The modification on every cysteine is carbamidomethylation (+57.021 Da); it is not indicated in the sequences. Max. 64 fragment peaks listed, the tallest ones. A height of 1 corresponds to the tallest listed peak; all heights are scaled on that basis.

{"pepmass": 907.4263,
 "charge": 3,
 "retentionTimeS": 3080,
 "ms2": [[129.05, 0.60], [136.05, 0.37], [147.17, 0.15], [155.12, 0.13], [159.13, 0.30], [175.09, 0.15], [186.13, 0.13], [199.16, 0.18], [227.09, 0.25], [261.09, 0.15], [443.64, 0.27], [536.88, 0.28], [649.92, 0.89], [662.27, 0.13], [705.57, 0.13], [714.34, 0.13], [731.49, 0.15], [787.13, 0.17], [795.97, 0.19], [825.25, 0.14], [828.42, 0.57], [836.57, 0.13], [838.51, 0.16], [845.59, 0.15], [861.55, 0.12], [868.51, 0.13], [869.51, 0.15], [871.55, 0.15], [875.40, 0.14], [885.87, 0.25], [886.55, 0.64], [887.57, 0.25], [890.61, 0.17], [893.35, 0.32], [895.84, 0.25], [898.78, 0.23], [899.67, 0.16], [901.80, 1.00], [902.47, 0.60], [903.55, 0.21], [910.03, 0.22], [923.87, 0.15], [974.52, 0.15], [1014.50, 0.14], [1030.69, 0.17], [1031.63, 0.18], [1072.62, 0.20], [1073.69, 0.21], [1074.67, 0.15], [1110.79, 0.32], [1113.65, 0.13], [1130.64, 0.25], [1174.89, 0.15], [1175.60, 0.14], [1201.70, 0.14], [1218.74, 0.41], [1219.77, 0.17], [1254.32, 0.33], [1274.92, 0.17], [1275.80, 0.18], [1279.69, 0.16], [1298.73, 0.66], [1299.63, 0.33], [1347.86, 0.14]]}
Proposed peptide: [+43.0058]-KLSECLQEVYEPEWPGRDEANK
Assignment confidence: uncertain
Measured neutral mass: 2719.257 Da
Fragment ions:
- y(1), 147.17
- y(2), 261.09
- y(8), 886.55
- y(9), 1072.62
- y(9)²⁺, 536.88
- y(10), 1201.70
- y(11), 1298.73
- y(13)²⁺, 795.97
- y(14)²⁺, 845.59
- y(15)²⁺, 910.03
- y(17)²⁺, 1030.69
- y(18)²⁺, 1110.79
- y(20)²⁺, 1218.74
- b(7), 902.47
- b(8), 1031.63
- b(13)²⁺, 825.25
- y(1)-H2O, 129.05
- y(8)-H2O, 868.51
- y(8)-NH3, 869.51
- y(12)-H2O²⁺, 705.57
- y(13)-H2O²⁺, 787.13
- y(14)-H2O²⁺, 836.57
- b(8)-NH3, 1014.50
- b(9)-NH3, 1113.65
- y(11)²⁺ or y(16)³⁺, 649.92
- y(12)²⁺ or y(6)-H2O, 714.34
- b(9) or b(18)²⁺, 1130.64
- p-H2O³⁺, 901.80
- imm Y, 136.05
- imm W, 159.13
- y(8) isotope, 887.57
- b(7) isotope, 903.55
- y(11) isotope, 1299.63

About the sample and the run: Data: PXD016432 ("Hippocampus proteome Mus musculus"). Sample species: Mus musculus. Protease for the digest: trypsin. Tandem mass spectra were obtained on Orbitrap Fusion ETD by means of HCD fragmentation. Low-resolution MS/MS; allow 0.5 m/z on fragment masses.